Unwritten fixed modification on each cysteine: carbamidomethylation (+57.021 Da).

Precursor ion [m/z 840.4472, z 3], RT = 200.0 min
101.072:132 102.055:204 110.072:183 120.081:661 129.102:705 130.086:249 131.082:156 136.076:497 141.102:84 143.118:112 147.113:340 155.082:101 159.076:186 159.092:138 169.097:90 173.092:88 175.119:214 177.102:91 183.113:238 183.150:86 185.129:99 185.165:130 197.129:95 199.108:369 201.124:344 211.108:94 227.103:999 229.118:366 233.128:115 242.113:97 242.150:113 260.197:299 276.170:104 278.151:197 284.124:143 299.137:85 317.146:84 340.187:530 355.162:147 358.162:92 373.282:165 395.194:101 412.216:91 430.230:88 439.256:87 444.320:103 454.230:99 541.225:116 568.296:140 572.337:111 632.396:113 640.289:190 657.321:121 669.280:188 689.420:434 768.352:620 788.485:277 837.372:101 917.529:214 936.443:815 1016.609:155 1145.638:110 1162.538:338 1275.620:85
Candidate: GVPGEAEQPAPELVEVEVGSTALLK
Probability correct: 0.99
Lower-ranked matches: nothing close
Elemental formula: C111H183N27O39 | Theoretical neutral mass: 2518.3166 Da | Precursor error: +1.2 ppm | Intensity explained: 49% | Source protein: Cell surface glycoprotein MUC18 (MCAM, P43121)
Annotated peaks:
101.072 132 immonium Q
102.055 204 immonium E
110.072 183 n/a
120.081 661 n/a
129.102 705 a2
130.086 249 y1-17
131.082 156 n/a
136.076 497 n/a
141.102 84 n/a
143.118 112 n/a
147.113 340 y1
155.082 101 n/a
159.076 186 n/a
159.092 138 n/a
169.097 90 n/a
173.092 88 n/a
175.119 214 n/a
177.102 91 n/a
183.113 238 n/a
183.150 86 n/a
185.129 99 n/a
185.165 130 n/a
197.129 95 n/a
199.108 369 n/a
201.124 344 n/a
211.108 94 n/a
227.103 999 n/a
229.118 366 n/a
233.128 115 n/a
242.113 97 n/a
242.150 113 n/a
260.197 299 y2
276.170 104 n/a
278.151 197 n/a
284.124 143 PGE internal
299.137 85 n/a
317.146 84 GSTA internal
340.187 530 PEL internal
355.162 147 EQP internal
358.162 92 EVE internal
373.282 165 y3
395.194 101 PAPE internal
412.216 91 n/a
430.230 88 n/a
439.256 87 PELV internal
444.320 103 y4
454.230 99 n/a
541.225 116 n/a
568.296 140 PELVE internal
572.337 111 n/a
632.396 113 y6
640.289 190 b7
657.321 121 n/a
669.280 188 n/a
689.420 434 y7
768.352 620 b8
788.485 277 y8
837.372 101 n/a
917.529 214 y9
936.443 815 b10
1016.609 155 y10
1145.638 110 y11
1162.538 338 b12
1275.620 85 b13

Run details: Derived from Homo sapiens. Cells fractionated into secreted, cytoplasmic and nuclear proteins; cytoplasmic proteins digested for data-dependent bottom-up LC-MS/MS on a Q Exactive Orbitrap; MaxQuant label-free quantification. The sample: strain: HUVEC (primary human umbilical vein endothelial cells); material: endothelial cells; extract: cytoplasmic protein fraction; treatment: untreated control; method: Q Exactive, data-dependent acquisition, label-free. The peptide ions were fragmented by HCD.